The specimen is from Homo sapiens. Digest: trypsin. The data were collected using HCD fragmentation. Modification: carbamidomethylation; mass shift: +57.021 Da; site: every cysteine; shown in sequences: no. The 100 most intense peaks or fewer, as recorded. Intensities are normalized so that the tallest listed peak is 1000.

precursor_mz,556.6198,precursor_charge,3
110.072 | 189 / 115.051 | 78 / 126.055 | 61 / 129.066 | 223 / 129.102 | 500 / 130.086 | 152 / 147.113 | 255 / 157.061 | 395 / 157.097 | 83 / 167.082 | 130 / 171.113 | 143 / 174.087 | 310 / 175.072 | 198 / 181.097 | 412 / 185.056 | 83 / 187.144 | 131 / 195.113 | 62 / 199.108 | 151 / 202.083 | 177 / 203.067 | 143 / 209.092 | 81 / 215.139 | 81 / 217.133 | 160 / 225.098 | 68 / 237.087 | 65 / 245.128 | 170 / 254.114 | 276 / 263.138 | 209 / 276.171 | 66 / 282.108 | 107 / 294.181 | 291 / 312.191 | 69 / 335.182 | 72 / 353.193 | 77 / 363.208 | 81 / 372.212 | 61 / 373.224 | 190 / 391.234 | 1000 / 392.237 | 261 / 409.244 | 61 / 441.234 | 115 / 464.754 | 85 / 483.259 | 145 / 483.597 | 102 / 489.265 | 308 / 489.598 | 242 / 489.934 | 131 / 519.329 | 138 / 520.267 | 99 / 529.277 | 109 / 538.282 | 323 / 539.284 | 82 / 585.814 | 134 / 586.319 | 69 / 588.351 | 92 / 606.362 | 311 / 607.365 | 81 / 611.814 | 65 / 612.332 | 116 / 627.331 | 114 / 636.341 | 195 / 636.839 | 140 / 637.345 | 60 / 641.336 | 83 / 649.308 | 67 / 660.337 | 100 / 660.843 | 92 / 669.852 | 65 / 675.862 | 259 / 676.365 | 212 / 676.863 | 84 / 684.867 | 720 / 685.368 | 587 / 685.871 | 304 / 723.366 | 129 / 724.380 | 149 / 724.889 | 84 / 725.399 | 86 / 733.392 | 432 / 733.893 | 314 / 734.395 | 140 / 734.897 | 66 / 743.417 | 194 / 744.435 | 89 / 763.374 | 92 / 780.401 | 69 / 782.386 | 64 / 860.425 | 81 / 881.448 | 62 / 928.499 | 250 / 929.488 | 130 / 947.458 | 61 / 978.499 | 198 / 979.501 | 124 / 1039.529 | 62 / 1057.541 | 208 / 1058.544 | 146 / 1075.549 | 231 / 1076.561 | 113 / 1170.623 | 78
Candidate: N[+0.9840]SPPTLEGQHSKPFK
Confidence: 95%
PTMs: deamidation on N1 | Formula: C74H114N20O24 | Precursor mass error: +3.6 ppm | Matched intensity: 71% | Backbone bonds with an ion: 12 of 14 | Organism: Homo sapiens | Neutral mass: 1666.838 Da | Stretches of unproven order: N1-S2, G8-Q9
Explained peaks:
110.07: imm. H
129.10: y1-H2O
130.09: y1-NH3
147.11: y1
171.11: int. PT-CO
175.07: a2
181.10: int. PT-H2O
185.06: b2-H2O
187.14: int. TL-CO
195.11: int. PP
199.11: int. PT
203.07: b2
215.14: int. TL
217.13: int. PF-CO
225.10: int. HS
245.13: int. PF
276.17: y2-H2O
282.11: b3-H2O
294.18: y2
312.19: int. PTL
335.18: int. HSK-H2O
353.19: int. HSK
363.21: y6-H2O++
372.21: y6++
373.22: y3-H2O
391.23: y3
392.24: y3 iso1
409.24: int. PPTL
441.23: int. PTLE
464.75: y8++
489.27: y13+++
489.60: y13+++ iso1
489.93: y13+++ iso2
519.33: y4
520.27: y9-H2O++
529.28: y9++
585.81: y10++
586.32: y10++ iso1
588.35: y5-H2O
606.36: y5
607.37: y5 iso1
627.33: y11-H2O++
636.34: y11++
636.84: y11++ iso1
637.35: y11++ iso2
675.86: y12-H2O++
676.37: y12-H2O++ iso1
676.86: y12-H2O++ iso2
684.87: y12++
685.37: y12++ iso1
685.87: y12++ iso2
724.38: y13-H2O++
724.89: y13-H2O++ iso1
733.39: y13++
733.89: y13++ iso1
734.40: y13++ iso2
734.90: y13++ iso3
743.42: y6
928.50: y8
1039.53: y9-H2O
1057.54: y9
1058.54: y9 iso1
1170.62: y10